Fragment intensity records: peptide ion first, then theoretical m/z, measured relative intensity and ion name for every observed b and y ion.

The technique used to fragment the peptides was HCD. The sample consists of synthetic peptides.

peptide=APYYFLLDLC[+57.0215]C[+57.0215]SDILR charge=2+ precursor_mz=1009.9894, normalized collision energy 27
169.097 : 0.130 b2
175.119 : 0.090 y1
332.160 : 0.300 b3
495.224 : 0.120 b4
755.376 : 0.310 b6
763.377 : 0.130 y6
868.460 : 0.160 b7
923.407 : 0.390 y7
974.471 : 0.140 y15^2
983.487 : 0.110 b8
1036.491 : 0.410 y8
1151.518 : 1.000 y9
1264.602 : 0.840 y10
1377.687 : 0.570 y11
1524.755 : 0.510 y12
1687.818 : 0.170 y13

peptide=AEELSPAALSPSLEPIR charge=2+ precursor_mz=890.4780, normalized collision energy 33
175.119 : 0.040 y1
201.087 : 0.290 b2
330.130 : 0.300 b3
385.256 : 0.160 y3
443.214 : 0.060 b4
514.298 : 0.030 y4
530.246 : 0.080 b5
625.859 : 0.070 y12^2
627.382 : 0.010 y5
669.375 : 0.010 y13^2
698.336 : 0.010 b7
714.414 : 0.020 y6
769.373 : 0.030 b8
811.467 : 0.400 y7
882.457 : 0.020 b9
898.499 : 0.450 y8
969.489 : 0.010 b10
1011.583 : 0.250 y9
1082.620 : 0.180 y10
1153.658 : 0.090 y11
1250.710 : 1.000 y12
1337.742 : 0.250 y13
1450.826 : 0.030 y14

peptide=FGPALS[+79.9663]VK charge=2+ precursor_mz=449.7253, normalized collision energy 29
147.113 : 0.840 y1
205.097 : 0.370 b2
246.181 : 0.230 y2
347.680 : 1.000 y6^2
376.191 : 0.110 y7^2
413.180 : 0.060 y3
526.264 : 0.060 y4
597.301 : 0.290 y5
694.354 : 0.370 y6
751.375 : 0.380 y7

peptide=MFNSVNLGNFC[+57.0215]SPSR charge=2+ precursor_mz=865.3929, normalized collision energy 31
175.119 : 0.120 y1
262.151 : 0.020 y2
279.116 : 0.260 b2
359.204 : 0.150 y3
393.159 : 0.160 b3
446.236 : 0.170 y4
480.191 : 0.100 b4
606.266 : 0.160 y5
693.302 : 0.030 b6
753.335 : 0.160 y6
806.387 : 0.030 b7
867.378 : 0.160 y7
924.399 : 0.980 y8
1037.483 : 0.360 y9
1151.526 : 1.000 y10
1250.595 : 0.290 y11
1337.627 : 0.190 y12
1451.670 : 0.130 y13

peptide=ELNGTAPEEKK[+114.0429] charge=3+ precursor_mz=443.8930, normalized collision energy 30
131.081 : 0.010 y1^2
243.134 : 0.050 b2
357.177 : 0.010 b3
372.698 : 1.000 y5^2
389.251 : 0.160 y2
408.217 : 0.110 y6^2
458.740 : 0.010 y7^2
487.251 : 0.030 y8^2
515.246 : 0.020 b5
518.293 : 0.160 y3
535.262 : 0.020 b10^2
586.283 : 0.020 b6
647.336 : 0.210 y4
744.389 : 0.620 y5
815.426 : 0.100 y6
916.473 : 0.020 y7
973.495 : 0.020 y8

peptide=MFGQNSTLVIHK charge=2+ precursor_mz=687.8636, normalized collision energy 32
147.113 : 0.250 y1
279.116 : 0.640 b2
284.172 : 1.000 y2
336.138 : 0.230 b3
397.256 : 0.630 y3
456.269 : 0.040 y8^2
464.196 : 0.090 b4
496.324 : 0.380 y4
520.298 : 0.040 y9^2
548.809 : 0.230 y10^2
578.239 : 0.050 b5
609.408 : 0.220 y5
622.343 : 0.300 y11^2
710.456 : 0.280 y6
797.488 : 0.420 y7
879.403 : 0.020 b8
911.531 : 0.710 y8
978.471 : 0.030 b9
1039.589 : 0.090 y9
1091.555 : 0.020 b10
1096.611 : 0.940 y10
1228.614 : 0.030 b11
1243.679 : 0.130 y11